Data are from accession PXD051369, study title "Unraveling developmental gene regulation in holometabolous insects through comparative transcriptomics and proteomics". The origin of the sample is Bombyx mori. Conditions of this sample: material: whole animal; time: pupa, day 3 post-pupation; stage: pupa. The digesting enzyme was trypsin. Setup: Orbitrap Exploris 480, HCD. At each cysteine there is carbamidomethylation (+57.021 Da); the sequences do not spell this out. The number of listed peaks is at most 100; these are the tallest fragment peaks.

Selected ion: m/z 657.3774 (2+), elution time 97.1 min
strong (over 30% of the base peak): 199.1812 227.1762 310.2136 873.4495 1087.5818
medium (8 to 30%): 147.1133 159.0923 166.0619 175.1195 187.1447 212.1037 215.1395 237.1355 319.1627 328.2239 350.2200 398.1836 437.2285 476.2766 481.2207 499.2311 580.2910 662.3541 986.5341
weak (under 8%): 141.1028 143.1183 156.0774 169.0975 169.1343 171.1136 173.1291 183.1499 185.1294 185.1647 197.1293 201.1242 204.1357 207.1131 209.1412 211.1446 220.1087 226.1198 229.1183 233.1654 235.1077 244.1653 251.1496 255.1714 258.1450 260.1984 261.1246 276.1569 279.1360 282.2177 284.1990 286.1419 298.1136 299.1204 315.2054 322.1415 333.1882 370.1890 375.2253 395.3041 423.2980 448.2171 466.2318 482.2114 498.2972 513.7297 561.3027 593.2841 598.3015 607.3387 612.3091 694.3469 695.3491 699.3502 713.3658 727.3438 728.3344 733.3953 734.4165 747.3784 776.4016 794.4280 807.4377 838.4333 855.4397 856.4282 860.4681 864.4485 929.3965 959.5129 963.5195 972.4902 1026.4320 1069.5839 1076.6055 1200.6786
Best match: IITLPNWTVEK (high, 99%)
Molecular formula: C62H100N14O17; Theoretical neutral mass: 1312.7391 Da; Error: +0.9 ppm; Share of listed intensity explained: 64%; Bonds covered: 9 of 10; Neutral mass: 1312.740 Da
Peaks accounted for: y1+ at 147.1133 | Imm-W at 159.0923 | TV-CO internal at 173.1291 | LP-CO internal at 183.1499 | IT-CO internal at 187.1447 | IT-H2O internal at 197.1293 | a2+ at 199.1812 | TV internal at 201.1242 | LP internal at 211.1446 | PN internal at 212.1037 | IT internal at 215.1395 | b2+ at 227.1762 | VE internal at 229.1183 | y2-H2O+ at 258.1450 | y2+ at 276.1569 | b3-H2O+ at 310.2136 | b3+ at 328.2239 | y3+ at 375.2253 | PNW internal at 398.1836 | b4-H2O+ at 423.2980 | y7++ at 437.2285 | y4+ at 476.2766 | PNWT internal at 499.2311 | PNWTV internal at 598.3015 | y5+ at 662.3541 | PNWTVE internal at 727.3438 | y6+ at 776.4016 | y7-H2O+ at 855.4397 | y7-NH3+ at 856.4282 | y7+ at 873.4495 | y8+ at 986.5341 | y9+ at 1087.5818